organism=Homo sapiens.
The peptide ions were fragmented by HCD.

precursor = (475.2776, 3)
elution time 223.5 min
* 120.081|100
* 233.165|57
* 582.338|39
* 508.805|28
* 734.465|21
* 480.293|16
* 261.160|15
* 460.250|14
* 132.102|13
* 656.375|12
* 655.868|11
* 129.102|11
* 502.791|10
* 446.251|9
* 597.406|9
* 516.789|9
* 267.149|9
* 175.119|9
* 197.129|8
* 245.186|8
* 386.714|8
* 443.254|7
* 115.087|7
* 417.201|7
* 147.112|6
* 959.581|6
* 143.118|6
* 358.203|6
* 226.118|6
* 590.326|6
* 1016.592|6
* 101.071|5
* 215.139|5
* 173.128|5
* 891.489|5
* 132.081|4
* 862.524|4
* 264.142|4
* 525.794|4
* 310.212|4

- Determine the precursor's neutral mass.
  1422.811 Da, the result of (m/z minus 1.00728) times 3.

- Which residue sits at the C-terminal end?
  Leucine or isoleucine, written L/I.

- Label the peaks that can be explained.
  101.071: imm Q, 120.081: imm F, 132.102: y1, 197.129: int(PV), 226.118: int(PQ), 233.165: a2, 245.186: y2, 261.160: b2, 310.212: int(PVI), 480.293: y8²⁺, 508.805: y9²⁺, 582.338: y10²⁺, 590.326: b10²⁺, 597.406: y5, 655.868: y11²⁺, 656.375: y11²⁺ 13C, 734.465: y6, 862.524: y7, 959.581: y8, 1016.592: y9

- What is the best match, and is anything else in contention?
  LFFGPQHRPVIL, probability 99%

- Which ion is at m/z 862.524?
  The ion y7 gives the peak at m/z 862.524; it corresponds to the last 7 residues (QHRPVIL), charge 1+.

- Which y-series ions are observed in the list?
  y1, y2, y5, y6, y7, y8, y9, y10 and y11.